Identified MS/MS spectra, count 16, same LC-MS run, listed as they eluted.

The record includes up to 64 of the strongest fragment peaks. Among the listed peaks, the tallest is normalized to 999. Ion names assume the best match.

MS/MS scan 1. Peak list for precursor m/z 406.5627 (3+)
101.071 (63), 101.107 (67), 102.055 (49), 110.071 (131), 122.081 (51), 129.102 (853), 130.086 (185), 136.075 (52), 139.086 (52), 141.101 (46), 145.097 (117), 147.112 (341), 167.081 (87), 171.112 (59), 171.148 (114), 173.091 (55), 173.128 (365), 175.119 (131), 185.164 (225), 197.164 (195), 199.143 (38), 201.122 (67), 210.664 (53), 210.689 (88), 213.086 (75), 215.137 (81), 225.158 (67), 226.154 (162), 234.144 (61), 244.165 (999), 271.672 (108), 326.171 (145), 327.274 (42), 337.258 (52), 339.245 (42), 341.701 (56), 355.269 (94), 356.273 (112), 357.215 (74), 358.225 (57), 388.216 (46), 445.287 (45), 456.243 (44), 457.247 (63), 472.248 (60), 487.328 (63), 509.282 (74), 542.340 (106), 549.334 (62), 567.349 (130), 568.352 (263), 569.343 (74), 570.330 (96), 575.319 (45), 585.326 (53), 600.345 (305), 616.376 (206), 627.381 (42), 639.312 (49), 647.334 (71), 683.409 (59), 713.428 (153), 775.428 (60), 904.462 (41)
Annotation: 147.112 y1+ +K; 234.144 y2+ +S; 647.334 y6+; 775.428 y7+ +K; 388.216 y7++; 904.462 y8+ +E; 509.282 y9++ +L; 201.122 b2+ +TV; 457.247 b8++; 129.102 y1-H2O+; 130.086 y1-NH3+; 173.128 a2+; 101.107 K immonium; 102.055 E immonium
Leading candidate: TVLEKDNIASK - near certain
Mods: none | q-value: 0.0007 | Precursor neutral mass: 1216.666 Da

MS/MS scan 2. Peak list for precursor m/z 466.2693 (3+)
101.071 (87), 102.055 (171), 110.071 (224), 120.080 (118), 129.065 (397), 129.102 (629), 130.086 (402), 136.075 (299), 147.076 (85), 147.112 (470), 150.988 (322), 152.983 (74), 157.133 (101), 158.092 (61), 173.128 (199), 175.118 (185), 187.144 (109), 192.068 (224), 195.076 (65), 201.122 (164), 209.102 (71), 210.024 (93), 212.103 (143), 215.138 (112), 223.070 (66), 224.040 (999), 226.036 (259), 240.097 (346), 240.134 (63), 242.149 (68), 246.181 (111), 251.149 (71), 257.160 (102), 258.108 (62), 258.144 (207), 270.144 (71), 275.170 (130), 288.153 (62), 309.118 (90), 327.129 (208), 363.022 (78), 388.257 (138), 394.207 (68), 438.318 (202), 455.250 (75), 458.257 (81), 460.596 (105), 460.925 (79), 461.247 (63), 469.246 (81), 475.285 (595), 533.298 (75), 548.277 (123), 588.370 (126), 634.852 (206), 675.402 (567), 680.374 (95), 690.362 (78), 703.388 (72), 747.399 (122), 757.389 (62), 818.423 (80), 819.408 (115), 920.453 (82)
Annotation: 147.112 y1+ +K; 246.181 y2+ +V; 634.852 y11++; 469.246 b8++; 129.102 y1-H2O+; 130.086 y1-NH3+; 757.389 b7-NH3+; 920.453 b8-NH3+; 460.596 precursor-NH3+++; 136.075 Y immonium
Leading candidate: KYRPTAGYLTVK - very likely
Mods: none | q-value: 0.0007 | Precursor neutral mass: 1395.786 Da

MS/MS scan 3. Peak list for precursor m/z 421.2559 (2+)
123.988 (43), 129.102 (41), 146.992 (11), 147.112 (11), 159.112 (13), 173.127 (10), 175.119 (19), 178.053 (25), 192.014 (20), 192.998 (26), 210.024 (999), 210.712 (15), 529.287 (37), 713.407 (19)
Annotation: 175.119 y1+ +R; 529.287 y4+ +PAW; 713.407 y6+ +AL
Leading candidate: KALPAWR - very likely
Mods: none | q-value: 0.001 | Precursor neutral mass: 840.497 Da

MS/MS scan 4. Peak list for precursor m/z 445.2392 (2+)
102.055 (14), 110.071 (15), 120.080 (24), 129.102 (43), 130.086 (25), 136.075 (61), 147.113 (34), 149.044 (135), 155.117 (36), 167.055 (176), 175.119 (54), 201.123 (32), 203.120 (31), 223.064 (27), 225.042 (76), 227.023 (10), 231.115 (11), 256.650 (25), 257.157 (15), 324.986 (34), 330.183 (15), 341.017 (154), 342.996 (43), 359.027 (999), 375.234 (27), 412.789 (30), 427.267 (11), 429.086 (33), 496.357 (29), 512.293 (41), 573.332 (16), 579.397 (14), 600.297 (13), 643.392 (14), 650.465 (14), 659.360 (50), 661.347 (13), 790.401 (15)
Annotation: 175.119 y1+ +R; 375.234 y3+ +SL; 512.293 y4+ +H; 256.650 y4++; 659.360 y5+ +F; 330.183 y5++; 790.401 y6+ +M; 231.115 b2+ +VM; 203.120 a2+; 110.071 H immonium; 120.080 F immonium
Leading candidate: VMFHSLR - very likely
Mods: none | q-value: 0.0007 | Precursor neutral mass: 888.464 Da

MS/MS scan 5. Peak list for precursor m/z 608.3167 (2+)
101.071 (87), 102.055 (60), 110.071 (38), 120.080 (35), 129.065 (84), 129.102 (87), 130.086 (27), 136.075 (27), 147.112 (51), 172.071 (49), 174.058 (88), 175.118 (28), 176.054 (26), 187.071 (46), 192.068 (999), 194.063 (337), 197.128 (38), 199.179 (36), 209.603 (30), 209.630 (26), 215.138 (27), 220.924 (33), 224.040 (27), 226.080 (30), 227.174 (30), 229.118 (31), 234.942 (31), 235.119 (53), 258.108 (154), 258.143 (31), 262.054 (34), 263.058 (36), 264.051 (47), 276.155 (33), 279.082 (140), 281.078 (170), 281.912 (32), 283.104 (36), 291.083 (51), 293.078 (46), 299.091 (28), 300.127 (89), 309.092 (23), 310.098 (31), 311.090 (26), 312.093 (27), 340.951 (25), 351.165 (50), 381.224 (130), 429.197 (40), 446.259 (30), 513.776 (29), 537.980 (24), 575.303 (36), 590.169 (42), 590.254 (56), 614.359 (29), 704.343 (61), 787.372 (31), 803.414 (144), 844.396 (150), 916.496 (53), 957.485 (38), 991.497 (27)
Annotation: 147.112 y1+ +K; 276.155 y2+ +E; 446.259 y4+ +AV; 575.303 y5+ +E; 704.343 y6+ +E; 803.414 y7+ +V; 916.496 y8+ +I; 172.071 b2+ +GN; 300.127 b3+ +Q; 129.102 y1-H2O+; 130.086 y1-NH3+; 258.143 y2-H2O+; 513.776 y9-H2O++; 283.104 b3-NH3+; 101.071 Q immonium; 102.055 E immonium
Leading candidate: GNQIVEEAVEK - very likely
Mods: none | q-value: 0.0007 | Precursor neutral mass: 1214.619 Da

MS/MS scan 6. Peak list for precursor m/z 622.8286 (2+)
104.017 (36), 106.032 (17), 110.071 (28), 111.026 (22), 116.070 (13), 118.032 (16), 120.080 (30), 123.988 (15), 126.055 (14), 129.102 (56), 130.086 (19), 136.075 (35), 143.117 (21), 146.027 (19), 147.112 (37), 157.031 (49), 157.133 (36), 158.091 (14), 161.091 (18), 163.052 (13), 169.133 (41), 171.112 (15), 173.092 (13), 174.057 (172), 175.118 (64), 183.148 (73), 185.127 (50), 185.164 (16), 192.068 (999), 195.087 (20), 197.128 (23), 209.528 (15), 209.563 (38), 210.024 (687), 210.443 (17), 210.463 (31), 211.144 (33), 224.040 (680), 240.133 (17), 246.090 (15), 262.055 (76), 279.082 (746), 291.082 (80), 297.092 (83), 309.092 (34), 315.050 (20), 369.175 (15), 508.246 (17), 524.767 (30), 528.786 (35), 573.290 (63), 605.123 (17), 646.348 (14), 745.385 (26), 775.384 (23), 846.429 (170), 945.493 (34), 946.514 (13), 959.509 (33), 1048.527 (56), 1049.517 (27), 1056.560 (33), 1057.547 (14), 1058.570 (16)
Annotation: 175.118 y1+ +R; 646.348 y5+; 775.384 y6+ +E; 846.429 y7+ +A; 959.509 y8+ +I; 1056.560 y9+ +P; 528.786 y9++; 158.091 y1-NH3+; 161.091 a2+
Leading candidate: TSPIAEQLTER - very likely
Mods: none | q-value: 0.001 | Precursor neutral mass: 1243.643 Da

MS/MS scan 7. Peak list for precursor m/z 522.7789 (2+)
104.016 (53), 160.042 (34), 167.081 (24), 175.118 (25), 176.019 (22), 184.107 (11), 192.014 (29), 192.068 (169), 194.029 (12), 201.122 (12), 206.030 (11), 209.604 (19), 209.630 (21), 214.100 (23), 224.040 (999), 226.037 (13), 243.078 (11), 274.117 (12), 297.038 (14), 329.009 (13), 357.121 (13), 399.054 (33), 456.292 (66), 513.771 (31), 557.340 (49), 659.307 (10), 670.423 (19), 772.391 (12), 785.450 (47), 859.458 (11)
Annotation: 175.118 y1+ +R; 456.292 y4+ +PAI; 557.340 y5+ +T; 670.423 y6+ +I; 785.450 y7+ +D; 243.078 b2-NH3+; 357.121 b3-H2O+; 513.771 precursor-H2O++
Leading candidate: QMDITPAIR - very likely
Mods: none | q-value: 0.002 | Precursor neutral mass: 1043.543 Da

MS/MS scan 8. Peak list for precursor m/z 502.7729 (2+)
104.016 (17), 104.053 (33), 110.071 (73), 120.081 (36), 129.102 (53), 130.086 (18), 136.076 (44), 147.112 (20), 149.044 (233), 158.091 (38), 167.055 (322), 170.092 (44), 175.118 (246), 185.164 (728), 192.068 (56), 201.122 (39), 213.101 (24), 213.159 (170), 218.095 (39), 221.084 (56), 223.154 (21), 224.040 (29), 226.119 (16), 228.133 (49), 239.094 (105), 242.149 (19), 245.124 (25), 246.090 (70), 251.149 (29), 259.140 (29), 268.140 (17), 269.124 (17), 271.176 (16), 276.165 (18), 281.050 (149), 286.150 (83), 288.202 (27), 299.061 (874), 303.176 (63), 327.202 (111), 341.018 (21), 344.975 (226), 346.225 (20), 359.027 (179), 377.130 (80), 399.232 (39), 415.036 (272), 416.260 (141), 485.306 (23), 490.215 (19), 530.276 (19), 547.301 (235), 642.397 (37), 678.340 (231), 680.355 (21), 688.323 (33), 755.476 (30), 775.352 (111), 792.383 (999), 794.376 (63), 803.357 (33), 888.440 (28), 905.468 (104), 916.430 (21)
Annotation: 175.118 y1+ +R; 303.176 y2+ +Q; 416.260 y3+ +I; 547.301 y4+ +M; 678.340 y5+ +M; 792.383 y6+ +N; 905.468 y7+ +I; 213.159 b2+ +VI; 327.202 b3+ +N; 158.091 y1-NH3+; 286.150 y2-NH3+; 399.232 y3-NH3+; 530.276 y4-NH3+; 775.352 y6-NH3+; 888.440 y7-NH3+; 185.164 a2+; 218.095 int. NM-CO; 228.133 int. IN; 242.149 int. IQ; 246.090 int. NM; 377.130 int. NMM; 490.215 int. INMM; 104.053 M immonium
Leading candidate: VINMMIQR - near certain
Mods: none | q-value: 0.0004 | Precursor neutral mass: 1003.531 Da

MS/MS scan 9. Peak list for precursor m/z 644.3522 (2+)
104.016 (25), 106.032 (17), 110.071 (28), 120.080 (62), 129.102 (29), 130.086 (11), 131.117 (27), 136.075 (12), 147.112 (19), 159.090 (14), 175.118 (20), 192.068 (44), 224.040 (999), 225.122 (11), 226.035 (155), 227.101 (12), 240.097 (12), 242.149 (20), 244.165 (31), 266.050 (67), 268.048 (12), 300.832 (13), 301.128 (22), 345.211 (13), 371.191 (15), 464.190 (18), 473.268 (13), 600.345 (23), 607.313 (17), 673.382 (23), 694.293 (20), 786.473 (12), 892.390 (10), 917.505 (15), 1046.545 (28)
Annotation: 147.112 y1+ +K; 244.165 y2+ +P; 345.211 y3+ +T; 473.268 y5+ +GA; 673.382 y7+ +SL; 786.473 y8+ +L; 917.505 y9+ +M; 1046.545 y10+ +E; 242.149 b2+ +IQ; 371.191 b3+ +E; 129.102 y1-H2O+; 130.086 y1-NH3+; 225.122 b2-NH3+
Leading candidate: IQEMLSLGATPK - very likely
Mods: none | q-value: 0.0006 | Precursor neutral mass: 1286.690 Da

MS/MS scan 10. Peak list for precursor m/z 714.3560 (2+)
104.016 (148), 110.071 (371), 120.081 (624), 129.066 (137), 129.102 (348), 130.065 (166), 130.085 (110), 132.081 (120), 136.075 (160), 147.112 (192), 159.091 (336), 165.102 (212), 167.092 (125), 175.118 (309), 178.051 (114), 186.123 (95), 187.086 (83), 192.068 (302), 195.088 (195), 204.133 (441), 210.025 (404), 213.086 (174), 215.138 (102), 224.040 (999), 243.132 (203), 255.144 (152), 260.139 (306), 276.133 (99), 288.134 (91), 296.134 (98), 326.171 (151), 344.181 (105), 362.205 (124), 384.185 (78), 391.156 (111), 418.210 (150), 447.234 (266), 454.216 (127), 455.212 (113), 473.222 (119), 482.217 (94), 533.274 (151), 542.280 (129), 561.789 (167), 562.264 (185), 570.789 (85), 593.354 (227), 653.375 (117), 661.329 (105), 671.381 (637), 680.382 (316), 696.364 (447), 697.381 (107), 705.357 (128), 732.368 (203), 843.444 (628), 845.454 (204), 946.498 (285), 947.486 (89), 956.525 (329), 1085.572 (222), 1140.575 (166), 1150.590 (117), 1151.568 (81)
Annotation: 147.112 y1+ +K; 204.133 y2+ +G; 447.234 y4+ +GW; 562.264 y5+ +D; 661.329 y6+ +V; 732.368 y7+ +A; 845.454 y8+ +L; 946.498 y9+ +T; 542.280 y10++ +H; 1140.575 y11+ +G; 570.789 y11++; 288.134 b2+ +TW; 482.217 b4+ +GH; 129.102 y1-H2O+; 130.085 y1-NH3+; 186.123 y2-H2O+; 533.274 y10-H2O++; 561.789 y11-H2O++; 260.139 a2+; 454.216 a4+; 705.357 precursor-H2O++; 296.134 int. GHT; 110.071 H immonium; 159.091 W immonium
Leading candidate: TWGHTLAVDGWGK - near certain
Mods: none | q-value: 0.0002 | Precursor neutral mass: 1426.697 Da

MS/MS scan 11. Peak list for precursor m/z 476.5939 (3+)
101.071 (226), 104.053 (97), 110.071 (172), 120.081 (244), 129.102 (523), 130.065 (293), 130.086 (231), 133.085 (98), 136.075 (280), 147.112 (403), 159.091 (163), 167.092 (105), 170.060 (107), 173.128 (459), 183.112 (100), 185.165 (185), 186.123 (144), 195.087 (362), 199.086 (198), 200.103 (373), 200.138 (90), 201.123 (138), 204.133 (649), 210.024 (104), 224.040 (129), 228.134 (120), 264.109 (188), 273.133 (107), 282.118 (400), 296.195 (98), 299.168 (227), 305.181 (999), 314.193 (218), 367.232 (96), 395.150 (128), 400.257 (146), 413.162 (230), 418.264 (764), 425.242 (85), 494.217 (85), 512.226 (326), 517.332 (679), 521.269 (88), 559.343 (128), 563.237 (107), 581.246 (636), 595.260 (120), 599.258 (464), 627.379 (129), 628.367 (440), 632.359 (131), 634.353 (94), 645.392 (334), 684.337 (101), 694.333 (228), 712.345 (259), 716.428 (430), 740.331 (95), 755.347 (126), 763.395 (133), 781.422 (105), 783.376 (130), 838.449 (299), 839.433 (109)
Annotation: 147.112 y1+ +K; 204.133 y2+ +G; 305.181 y3+ +T; 418.264 y4+ +L; 517.332 y5+ +V; 645.392 y6+ +Q; 716.428 y7+ +A; 195.087 b2+ +GH; 282.118 b3+ +S; 413.162 b4+ +M; 512.226 b5+ +V; 599.258 b6+ +S; 712.345 b7+ +L; 783.376 b8+ +A; 129.102 y1-H2O+; 130.086 y1-NH3+; 186.123 y2-H2O+; 400.257 y4-H2O+; 201.123 y4-NH3++; 627.379 y6-H2O+; 628.367 y6-NH3+; 314.193 y6-H2O++; 264.109 b3-H2O+; 395.150 b4-H2O+; 494.217 b5-H2O+; 581.246 b6-H2O+; 694.333 b7-H2O+; 167.092 a2+; 200.103 int. AQ; 200.138 int. QV-CO; 228.134 int. QV; 299.168 int. AQV; 101.071 Q immonium; 104.053 M immonium; 110.071 H immonium
Leading candidate: GHSMVSLAQVLTGK - near certain
Mods: none | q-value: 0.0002 | Precursor neutral mass: 1426.760 Da

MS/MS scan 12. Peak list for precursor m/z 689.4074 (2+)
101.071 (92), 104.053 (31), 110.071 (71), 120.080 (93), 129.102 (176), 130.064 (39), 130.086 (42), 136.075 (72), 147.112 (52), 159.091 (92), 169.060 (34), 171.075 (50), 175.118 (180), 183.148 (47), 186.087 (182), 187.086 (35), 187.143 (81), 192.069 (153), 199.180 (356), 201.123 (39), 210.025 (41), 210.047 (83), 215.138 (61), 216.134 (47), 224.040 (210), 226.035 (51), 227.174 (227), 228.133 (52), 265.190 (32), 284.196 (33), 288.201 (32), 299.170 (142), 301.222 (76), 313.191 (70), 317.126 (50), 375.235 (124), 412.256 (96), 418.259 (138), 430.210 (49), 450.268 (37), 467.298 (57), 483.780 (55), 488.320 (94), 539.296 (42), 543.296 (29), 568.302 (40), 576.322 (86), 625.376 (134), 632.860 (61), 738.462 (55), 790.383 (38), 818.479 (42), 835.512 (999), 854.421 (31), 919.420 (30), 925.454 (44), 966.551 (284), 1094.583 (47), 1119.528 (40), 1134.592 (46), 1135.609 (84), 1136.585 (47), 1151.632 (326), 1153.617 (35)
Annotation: 175.118 y1+ +R; 288.201 y2+ +L; 375.235 y3+ +S; 488.320 y4+ +I; 625.376 y5+ +H; 738.462 y6+ +L; 835.512 y7+ +P; 418.259 y7++; 966.551 y8+ +M; 483.780 y8++; 1151.632 y10+ +GQ; 576.322 y10++; 632.860 y11++ +L; 227.174 b2+ +LL; 284.196 b3+ +G; 412.256 b4+ +Q; 543.296 b5+ +M; 818.479 y7-NH3+; 539.296 y9-NH3++; 199.180 a2+; 186.087 int. GQ; 201.123 int. IS; 299.170 int. LGQ; 317.126 int. GQM; 430.210 int. LGQM; 101.071 Q immonium; 104.053 M immonium; 110.071 H immonium
Leading candidate: LLGQMPLHISLR - near certain
Mods: none | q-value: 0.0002 | Precursor neutral mass: 1376.800 Da

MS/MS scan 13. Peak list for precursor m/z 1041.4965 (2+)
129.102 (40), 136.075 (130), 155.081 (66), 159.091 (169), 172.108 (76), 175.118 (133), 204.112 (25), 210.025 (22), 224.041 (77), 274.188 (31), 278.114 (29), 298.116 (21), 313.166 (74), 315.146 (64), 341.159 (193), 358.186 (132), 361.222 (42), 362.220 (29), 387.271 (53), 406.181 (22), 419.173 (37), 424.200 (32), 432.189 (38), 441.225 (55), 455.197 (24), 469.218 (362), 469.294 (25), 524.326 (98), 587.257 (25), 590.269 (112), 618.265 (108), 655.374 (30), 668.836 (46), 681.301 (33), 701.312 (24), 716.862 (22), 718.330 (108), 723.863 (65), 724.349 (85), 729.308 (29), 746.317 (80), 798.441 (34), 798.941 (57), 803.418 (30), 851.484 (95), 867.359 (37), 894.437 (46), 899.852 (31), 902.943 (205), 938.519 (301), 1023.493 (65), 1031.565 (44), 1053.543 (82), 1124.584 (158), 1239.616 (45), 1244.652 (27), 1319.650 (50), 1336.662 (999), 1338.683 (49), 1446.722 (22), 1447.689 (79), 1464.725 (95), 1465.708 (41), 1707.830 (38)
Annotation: 175.118 y1+ +R; 274.188 y2+ +V; 387.271 y3+ +L; 524.326 y4+ +H; 655.374 y5+ +M; 851.484 y7+ +PV; 938.519 y8+ +S; 1053.543 y9+ +D; 1124.584 y10+ +A; 1239.616 y11+ +D; 1336.662 y12+ +P; 668.836 y12++; 1464.725 y13+ +Q; 1707.830 y15+ +GW; 902.943 y16++ +P; 278.114 b3+ +GGY; 432.189 b5+ +PG; 618.265 b6+ +W; 746.317 b7+ +Q; 1319.650 y12-NH3+; 1446.722 y13-H2O+; 1447.689 y13-NH3+; 723.863 y13-H2O++; 724.349 y13-NH3++; 894.437 y16-NH3++; 729.308 b7-NH3+; 590.269 a6+; 718.330 a7+; 155.081 int. PG; 315.146 int. WQ; 341.159 int. PGW; 469.218 int. PGWQ; 681.301 int. PGWQPD; 136.075 Y immonium; 159.091 W immonium
Leading candidate: GGYPGWQPDADSPVMHLVR - near certain
Mods: none | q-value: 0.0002 | Precursor neutral mass: 2080.978 Da

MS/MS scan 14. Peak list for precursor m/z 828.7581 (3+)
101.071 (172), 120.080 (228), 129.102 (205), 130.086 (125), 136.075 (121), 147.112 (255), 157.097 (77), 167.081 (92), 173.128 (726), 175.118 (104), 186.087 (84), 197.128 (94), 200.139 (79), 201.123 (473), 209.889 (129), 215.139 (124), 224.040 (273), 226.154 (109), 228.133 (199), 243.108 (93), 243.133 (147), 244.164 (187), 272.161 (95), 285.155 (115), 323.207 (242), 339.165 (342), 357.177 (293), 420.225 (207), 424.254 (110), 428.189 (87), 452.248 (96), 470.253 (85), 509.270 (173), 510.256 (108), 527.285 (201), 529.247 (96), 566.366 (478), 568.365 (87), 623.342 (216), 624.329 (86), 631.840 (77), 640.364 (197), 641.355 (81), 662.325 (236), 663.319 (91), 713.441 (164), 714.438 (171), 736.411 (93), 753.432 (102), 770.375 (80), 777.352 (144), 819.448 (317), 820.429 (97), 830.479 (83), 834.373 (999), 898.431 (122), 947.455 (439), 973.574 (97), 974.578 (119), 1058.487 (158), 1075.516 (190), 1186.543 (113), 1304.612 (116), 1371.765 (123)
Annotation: 147.112 y1+ +K; 420.225 y3+ +C[+71.0371]V; 662.325 y5+ +NQ; 777.352 y6+ +D; 834.373 y7+ +G; 947.455 y8+ +I; 1075.516 y9+ +Q; 1304.612 y11+ +TQ; 243.133 b2+ +EL; 357.177 b3+ +N; 470.253 b4+ +L; 527.285 b5+ +G; 640.364 b6+ +I; 129.102 y1-H2O+; 130.086 y1-NH3+; 1058.487 y9-NH3+; 1186.543 y10-NH3+; 339.165 b3-H2O+; 452.248 b4-H2O+; 509.270 b5-H2O+; 510.256 b5-NH3+; 623.342 b6-NH3+; 215.139 a2+; 186.087 int. GQ; 200.139 int. LN-CO; 228.133 int. LN; 243.108 int. QN; 285.155 int. NLG; 101.071 Q immonium
Leading candidate: ELNLGILGGQNATQQIGDNQC[+71.0371]VK - very likely
Precursor neutral mass: 2483.252 Da

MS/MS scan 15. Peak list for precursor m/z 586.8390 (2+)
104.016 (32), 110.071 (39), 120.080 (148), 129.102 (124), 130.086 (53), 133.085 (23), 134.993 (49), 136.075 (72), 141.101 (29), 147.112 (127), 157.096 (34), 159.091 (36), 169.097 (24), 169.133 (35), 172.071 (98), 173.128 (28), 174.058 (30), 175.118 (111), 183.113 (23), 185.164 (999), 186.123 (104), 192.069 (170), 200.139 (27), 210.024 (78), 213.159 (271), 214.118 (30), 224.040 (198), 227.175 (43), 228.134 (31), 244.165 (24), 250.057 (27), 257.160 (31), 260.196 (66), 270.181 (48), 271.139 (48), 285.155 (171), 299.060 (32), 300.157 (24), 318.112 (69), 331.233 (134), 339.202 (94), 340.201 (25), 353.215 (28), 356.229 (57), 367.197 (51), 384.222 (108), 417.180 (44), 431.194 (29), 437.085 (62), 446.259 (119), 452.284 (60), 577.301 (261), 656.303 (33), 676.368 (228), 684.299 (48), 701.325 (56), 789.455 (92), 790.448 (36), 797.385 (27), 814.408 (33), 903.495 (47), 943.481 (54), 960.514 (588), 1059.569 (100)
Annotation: 147.112 y1+ +K; 260.196 y2+ +L; 331.233 y3+ +A; 446.259 y4+ +D; 577.301 y5+ +M; 676.368 y6+ +V; 789.455 y7+ +L; 903.495 y8+ +N; 960.514 y9+ +G; 213.159 b2+ +LV; 270.181 b3+ +G; 384.222 b4+ +N; 129.102 y1-H2O+; 130.086 y1-NH3+; 943.481 y9-NH3+; 367.197 b4-NH3+; 185.164 a2+; 356.229 a4+; 157.096 int. VG; 172.071 int. GN; 200.139 int. NL-CO; 228.134 int. NL; 271.139 int. VGN; 285.155 int. GNL; 318.112 int. MDA; 417.180 int. VMDA; 431.194 int. MDAL
Leading candidate: LVGNLVMDALK - near certain
Mods: none | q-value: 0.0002 | Precursor neutral mass: 1171.663 Da

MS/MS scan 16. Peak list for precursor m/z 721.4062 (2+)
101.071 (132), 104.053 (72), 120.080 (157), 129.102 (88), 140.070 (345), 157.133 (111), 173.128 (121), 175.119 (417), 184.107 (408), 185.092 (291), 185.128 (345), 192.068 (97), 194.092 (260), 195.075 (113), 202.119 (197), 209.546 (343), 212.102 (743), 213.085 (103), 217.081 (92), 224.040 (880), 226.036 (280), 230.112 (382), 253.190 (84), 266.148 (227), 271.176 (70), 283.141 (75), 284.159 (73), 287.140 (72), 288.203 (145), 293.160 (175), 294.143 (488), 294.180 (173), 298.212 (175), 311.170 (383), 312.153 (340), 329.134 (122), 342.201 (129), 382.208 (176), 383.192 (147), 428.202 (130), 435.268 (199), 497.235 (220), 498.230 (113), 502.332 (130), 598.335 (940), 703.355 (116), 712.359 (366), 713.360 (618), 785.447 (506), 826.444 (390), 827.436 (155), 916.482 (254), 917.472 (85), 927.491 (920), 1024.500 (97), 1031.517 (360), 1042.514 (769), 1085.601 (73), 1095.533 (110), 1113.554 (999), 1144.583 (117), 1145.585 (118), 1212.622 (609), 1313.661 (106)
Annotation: 175.119 y1+ +R; 502.332 y4+ +LLT; 785.447 y7+ +PAD; 916.482 y8+ +M; 1031.517 y9+ +D; 1144.583 y10+ +L; 185.128 b2+ +IA; 298.212 b3+ +L; 157.133 a2+; 104.053 M immonium; 1145.585 y10+ M+1
Leading candidate: IALLDMPADLLTR - very likely
Mods: none | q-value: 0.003 | Precursor neutral mass: 1440.798 Da
Probably mixed in: QTVADTLDYFLR, 2+, precursor 721.37. Ions: 230.112 b2+; 288.203 y2+; 435.268 y3+; 598.335 y4+; 713.360 y5+; 826.444 y6+; 927.491 y7+; 1042.514 y8+; 1113.554 y9+; 1212.622 y10+; 1313.661 y11+

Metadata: Enzymatic digestion was performed using trypsin. Measured on Q Exactive HF.